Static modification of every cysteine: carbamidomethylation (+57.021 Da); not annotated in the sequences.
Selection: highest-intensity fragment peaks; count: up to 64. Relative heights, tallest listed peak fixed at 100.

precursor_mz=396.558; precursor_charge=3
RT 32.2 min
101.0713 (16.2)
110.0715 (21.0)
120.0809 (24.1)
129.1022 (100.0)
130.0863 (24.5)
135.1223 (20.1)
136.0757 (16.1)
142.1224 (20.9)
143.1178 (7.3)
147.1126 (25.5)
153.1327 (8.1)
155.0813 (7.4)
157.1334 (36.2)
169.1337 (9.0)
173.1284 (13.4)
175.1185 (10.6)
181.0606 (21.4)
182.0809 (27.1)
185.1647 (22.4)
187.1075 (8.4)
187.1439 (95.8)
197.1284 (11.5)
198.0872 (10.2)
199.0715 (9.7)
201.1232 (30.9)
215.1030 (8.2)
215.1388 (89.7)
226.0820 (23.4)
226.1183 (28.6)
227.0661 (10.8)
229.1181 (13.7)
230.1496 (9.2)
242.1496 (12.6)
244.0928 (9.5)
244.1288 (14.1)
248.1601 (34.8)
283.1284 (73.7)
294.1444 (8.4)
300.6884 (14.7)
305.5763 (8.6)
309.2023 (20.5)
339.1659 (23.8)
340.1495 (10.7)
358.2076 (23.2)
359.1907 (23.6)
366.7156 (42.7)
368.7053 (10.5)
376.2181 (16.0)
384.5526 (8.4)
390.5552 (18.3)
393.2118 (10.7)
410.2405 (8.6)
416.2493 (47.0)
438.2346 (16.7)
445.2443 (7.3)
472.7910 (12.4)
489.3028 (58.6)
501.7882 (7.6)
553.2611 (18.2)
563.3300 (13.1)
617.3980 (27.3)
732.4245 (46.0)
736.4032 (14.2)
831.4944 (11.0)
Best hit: QDLVDKLQTK, 0.99
Chemical formula: C51H90N14O18
Calculated mass: 1186.6558 Da
Matched intensity: 53%
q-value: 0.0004
Source protein: Myosin-4 (Myh4, Q5SX39)
Position in protein: 1869-1878
Precursor neutral mass: 1186.652 Da
Cleavage: one end was not made by the enzyme
Residues whose order the peaks leave open: Q1-D2
Assignments: 101.07 a1, 129.10 y1-H2O, 130.09 y1-NH3, 147.11 y1, 187.11 int VD-CO, 201.12 int DL-CO, 215.10 int VD, 226.08 b2-H2O, 227.07 b2-NH3, 229.12 int DL, 230.15 y2-H2O, 242.15 int LQ, 244.09 b2, 244.13 int DK, 248.16 y2, 300.69 y5-NH3++, 309.20 y5++, 339.17 b3-H2O, 340.15 b3-NH3, 358.21 y3-H2O, 359.19 y3-NH3, 366.72 y6++, 376.22 y3, 390.56 p-H2O+++, 416.25 y7++, 438.23 b4-H2O, 472.79 y8++, 489.30 y4, 553.26 b5-H2O, 617.40 y5, 732.42 y6, 831.49 y7

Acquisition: The analysed material came from Mus musculus. Sample details: treatment: pulsed SILAC heavy lysine diet. The peptides result from digestion with trypsin. Note that fragmentation was by HCD.